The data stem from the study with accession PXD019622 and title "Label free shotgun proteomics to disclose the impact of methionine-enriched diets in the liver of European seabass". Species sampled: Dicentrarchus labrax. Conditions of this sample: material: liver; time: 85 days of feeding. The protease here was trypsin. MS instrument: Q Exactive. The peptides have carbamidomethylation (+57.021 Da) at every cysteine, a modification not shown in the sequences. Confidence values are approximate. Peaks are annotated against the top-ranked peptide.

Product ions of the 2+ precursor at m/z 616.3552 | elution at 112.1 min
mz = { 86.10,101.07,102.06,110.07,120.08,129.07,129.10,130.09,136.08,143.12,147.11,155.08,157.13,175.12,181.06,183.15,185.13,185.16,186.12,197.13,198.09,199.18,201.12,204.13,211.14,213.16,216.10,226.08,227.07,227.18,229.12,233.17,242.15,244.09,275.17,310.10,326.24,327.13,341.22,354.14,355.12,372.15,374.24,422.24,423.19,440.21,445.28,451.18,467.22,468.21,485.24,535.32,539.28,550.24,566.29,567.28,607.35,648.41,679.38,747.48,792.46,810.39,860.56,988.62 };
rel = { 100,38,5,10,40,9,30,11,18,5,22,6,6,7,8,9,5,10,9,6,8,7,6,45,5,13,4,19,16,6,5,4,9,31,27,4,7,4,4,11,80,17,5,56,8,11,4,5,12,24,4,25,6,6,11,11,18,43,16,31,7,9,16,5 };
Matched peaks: 147.11 (y1); 204.13 (y2); 275.17 (y3); 422.24 (y4); 535.32 (y5); 648.41 (y6); 747.48 (y7); 374.24 (y7(2+)); 860.56 (y8); 988.62 (y9); 244.09 (b2); 372.15 (b3); 485.24 (b4); 129.10 (y1-H2O); 130.09 (y1-NH3); 186.12 (y2-H2O); 226.08 (b2-H2O); 227.07 (b2-NH3); 354.14 (b3-H2O); 355.12 (b3-NH3); 467.22 (b4-H2O); 468.21 (b4-NH3); 566.29 (b5-H2O); 567.28 (b5-NH3); 679.38 (b6-H2O); 792.46 (b7-H2O); 101.07 (a1); 216.10 (a2); 607.35 (parent-H2O(2+)); 129.07 (internal AG); 185.16 (internal LV-CO); 199.18 (internal LI-CO); 213.16 (internal LV); 227.18 (internal LI); 242.15 (internal QL); 326.24 (internal LVL); 341.22 (internal QLV); 445.28 (internal LIFA); 86.10 (Imm-L/I); 120.08 (Imm-F)
First choice: QDQLVLIFAGK
Assignment confidence: 0.99
Alternative assignments: nothing close
Modified residues: none
Formula: C57H94N14O16
Calculated mass: 1230.6972 Da
Explained intensity: 84%
Species: Dicentrarchus labrax
Precursor neutral mass: 1230.696 Da
Order not shown by the fragments: Q1-D2